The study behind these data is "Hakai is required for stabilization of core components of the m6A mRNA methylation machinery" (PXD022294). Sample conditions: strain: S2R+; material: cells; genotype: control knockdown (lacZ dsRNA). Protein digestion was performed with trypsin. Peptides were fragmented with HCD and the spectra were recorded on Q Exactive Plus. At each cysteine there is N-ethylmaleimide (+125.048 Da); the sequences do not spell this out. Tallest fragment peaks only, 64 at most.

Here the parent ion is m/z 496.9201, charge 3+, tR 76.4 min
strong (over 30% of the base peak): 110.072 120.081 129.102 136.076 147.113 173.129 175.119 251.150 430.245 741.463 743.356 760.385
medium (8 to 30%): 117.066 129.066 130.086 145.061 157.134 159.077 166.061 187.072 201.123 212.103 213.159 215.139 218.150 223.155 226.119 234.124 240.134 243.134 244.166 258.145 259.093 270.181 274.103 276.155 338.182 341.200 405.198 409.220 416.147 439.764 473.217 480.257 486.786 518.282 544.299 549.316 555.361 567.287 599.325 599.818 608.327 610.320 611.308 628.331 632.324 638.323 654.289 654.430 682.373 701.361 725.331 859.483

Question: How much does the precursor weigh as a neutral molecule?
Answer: Multiplying (m/z − 1.00728) by 3 gives a neutral mass of 1487.738 Da.

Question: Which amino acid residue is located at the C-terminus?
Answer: R, arginine.

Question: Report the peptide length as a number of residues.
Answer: Residues: 13.

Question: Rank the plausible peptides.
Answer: SGEQDLPNVVM(+15.99)KR
Confidence in the match: very high, 99%

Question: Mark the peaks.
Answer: 117.066 is a2, 145.061 is b2, 175.119 is y1, 274.103 is b3, 430.245 is y7^2, 486.786 is y8^2, 544.299 is y9^2, 549.316 is y4, 599.325 is y10-H2O^2, 599.818 is y10-NH3^2, 608.327 is y10^2, 701.361 is y12^2, 859.483 is y7

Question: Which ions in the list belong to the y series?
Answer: y1, y4, y7, y8, y9, y10 and y12.

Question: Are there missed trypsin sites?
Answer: 1; cleavage was missed after K12.

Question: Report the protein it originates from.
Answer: ATP binding cassette subfamily A member 3, isoform B (Abca3, Q9VRG4), residues 241 to 253.

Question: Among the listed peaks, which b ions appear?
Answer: b2 and b3.